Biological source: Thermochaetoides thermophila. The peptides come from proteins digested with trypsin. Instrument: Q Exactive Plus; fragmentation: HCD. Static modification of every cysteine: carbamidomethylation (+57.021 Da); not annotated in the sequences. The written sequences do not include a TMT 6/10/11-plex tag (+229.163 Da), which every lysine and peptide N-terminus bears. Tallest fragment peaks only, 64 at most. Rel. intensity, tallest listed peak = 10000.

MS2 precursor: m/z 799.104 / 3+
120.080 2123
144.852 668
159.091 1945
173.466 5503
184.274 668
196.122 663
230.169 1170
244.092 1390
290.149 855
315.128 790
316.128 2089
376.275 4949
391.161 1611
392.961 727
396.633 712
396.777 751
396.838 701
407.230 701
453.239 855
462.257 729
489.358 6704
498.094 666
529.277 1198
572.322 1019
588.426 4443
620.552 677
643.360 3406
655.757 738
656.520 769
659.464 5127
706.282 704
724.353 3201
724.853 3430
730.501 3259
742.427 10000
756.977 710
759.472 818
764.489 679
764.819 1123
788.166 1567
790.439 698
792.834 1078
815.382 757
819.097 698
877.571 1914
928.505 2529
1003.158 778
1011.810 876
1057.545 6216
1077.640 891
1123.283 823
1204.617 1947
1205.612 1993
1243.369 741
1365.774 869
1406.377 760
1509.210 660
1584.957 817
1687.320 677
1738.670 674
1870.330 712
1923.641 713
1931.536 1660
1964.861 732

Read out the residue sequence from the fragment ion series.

The precursor ion at m/z 799.104 carries charge 3+, so its neutral mass is 2394.290 Da.

y-ion ladder, read starting at the C-terminus, from H2O plus a proton (19.018):
y1 376.275: +357.257 = K(+229.16)
y2 489.358: +113.083 = L/I
y3 588.426: +99.068 = V
y4 659.464: +71.038 = A
y5 730.501: +71.037 = A
y6 877.571: +147.070 = F
y8 1077.640: +200.069 = a gap consistent with A + E
Intact peptide (MH+) less the final y ion: 1317.66 = an unresolved gap

The b ions, taken from the N-terminus, build up from a proton (1.007):
b 572.322: +571.315 = an unresolved gap
b 643.360: +71.038 = A
b 742.427: +99.067 = V
b 928.505: +186.078 = W
b 1057.545: +129.040 = E
b 1204.617: +147.072 = F

From b 1204.617, y 1077.640 and the neutral mass: 114.05 = N

Putting the steps together: [571.315]AVWEFN[200.069]FAAVLK. This is not a full sequence. I and L are not distinguished.

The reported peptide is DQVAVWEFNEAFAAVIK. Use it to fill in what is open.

571.315: [+229.1629]-DQV, 571.317 by calculation
200.069: EA, 200.080 by calculation
The whole peptide comes to 2394.299 Da, against 2394.290 measured.

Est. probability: 99%
Fragment annotation: 376.275: y1, 489.358: y2, 588.426: y3, 659.464: y4, 730.501: y5, 877.571: y6, 1077.640: y8, 572.322: b3, 643.360: b4, 742.427: b5, 928.505: b6, 1057.545: b7, 1204.617: b8, 244.092: NE internal, 290.149: AFA internal, 315.128: NEA internal, 316.128: WE internal, 391.161: EFN internal, 120.080: imm F, 159.091: imm W, 230.169: whole tag, 1205.612: b8 iso1